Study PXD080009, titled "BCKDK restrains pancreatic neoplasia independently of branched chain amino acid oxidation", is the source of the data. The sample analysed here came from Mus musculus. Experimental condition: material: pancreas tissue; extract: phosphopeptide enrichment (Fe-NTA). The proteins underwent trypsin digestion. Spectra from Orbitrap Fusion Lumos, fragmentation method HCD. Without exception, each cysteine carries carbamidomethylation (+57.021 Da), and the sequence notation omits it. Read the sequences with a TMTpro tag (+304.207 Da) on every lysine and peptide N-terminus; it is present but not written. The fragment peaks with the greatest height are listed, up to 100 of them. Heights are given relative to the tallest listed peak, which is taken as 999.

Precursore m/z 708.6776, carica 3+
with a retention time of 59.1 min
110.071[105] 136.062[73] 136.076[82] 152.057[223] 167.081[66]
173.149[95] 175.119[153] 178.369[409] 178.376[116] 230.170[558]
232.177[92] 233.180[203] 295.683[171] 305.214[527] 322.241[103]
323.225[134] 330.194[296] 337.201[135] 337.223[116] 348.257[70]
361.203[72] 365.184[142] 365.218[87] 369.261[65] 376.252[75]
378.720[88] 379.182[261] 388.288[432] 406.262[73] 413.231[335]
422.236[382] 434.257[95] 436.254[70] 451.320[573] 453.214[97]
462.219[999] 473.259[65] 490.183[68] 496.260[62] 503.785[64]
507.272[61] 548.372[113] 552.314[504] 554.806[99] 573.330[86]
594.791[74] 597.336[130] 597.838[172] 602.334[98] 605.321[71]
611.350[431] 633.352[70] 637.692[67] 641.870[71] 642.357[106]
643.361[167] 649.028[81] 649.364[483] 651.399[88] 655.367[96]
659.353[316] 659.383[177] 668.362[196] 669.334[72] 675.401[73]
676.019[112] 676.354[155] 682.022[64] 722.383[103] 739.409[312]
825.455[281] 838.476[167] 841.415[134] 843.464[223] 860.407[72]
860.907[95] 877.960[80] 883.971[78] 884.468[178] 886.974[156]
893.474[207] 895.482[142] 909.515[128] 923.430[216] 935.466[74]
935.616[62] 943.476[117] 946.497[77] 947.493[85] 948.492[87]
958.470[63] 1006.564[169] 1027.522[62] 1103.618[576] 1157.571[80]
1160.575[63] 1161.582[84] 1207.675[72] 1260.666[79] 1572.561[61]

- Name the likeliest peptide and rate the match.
  ERS[Phospho]PS[Phospho]PPAVQCK (high, 99%)

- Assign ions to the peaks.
  462.219 b5-H3PO4++, 1103.618 y7+, 451.320 y1+, 305.214 tag ion, 552.314 y7++, 611.350 y2+, 739.409 y3+, 330.194 b3-H3PO4++, 379.182 b3++, 923.430 b5-H3PO4+, 659.383 b3-H3PO4+, 295.683 b2++, 1006.564 y6+, 838.476 y4+, 676.354 precursor-H3PO4+++ M+1, 909.515 y5+, 676.019 precursor-H3PO4+++, 722.383 y3-NH3+, 434.257 b1+, 378.720 b4-H3PO4++, 365.218 PPAV internal, 573.330 b2-NH3+, 594.791 b8-H3PO4++, 406.262 a1+, 503.785 y6++

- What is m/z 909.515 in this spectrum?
  The signal at m/z 909.515 is annotated y5+: the last 5 residues (AVQCK), charge 1+.

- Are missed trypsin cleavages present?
  Yes, 1: after R2.

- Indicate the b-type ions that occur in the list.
  b1, b2 and b3.

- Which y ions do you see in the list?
  y1, y2, y3, y4, y5, y6 and y7.